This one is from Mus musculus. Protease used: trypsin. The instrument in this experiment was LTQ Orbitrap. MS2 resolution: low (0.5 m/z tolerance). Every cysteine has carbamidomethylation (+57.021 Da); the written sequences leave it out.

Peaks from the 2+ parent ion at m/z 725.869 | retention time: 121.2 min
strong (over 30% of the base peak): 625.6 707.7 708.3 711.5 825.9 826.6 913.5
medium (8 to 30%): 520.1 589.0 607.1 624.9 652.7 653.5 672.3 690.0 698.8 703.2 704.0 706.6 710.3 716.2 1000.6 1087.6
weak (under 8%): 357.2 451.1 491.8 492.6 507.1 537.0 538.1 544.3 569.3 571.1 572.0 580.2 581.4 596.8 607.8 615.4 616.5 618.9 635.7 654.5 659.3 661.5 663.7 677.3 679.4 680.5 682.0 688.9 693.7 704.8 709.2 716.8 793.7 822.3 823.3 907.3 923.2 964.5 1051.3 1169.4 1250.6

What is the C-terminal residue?
R = arginine.

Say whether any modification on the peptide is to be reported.
Yes. To report: a heavy SILAC label on R14.

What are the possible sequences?
SLYSSSPGGAYVTR(+6.02)
Confidence in the match: 99%

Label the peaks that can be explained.
y8+ 826.6; b6+ 625.6; y9+ 913.5; b6-H2O+ 607.1; y11+ 1087.6; y10+ 1000.6; y6+ 672.3; b5-H2O+ 520.1; y5+ 615.4; y12+ 1250.6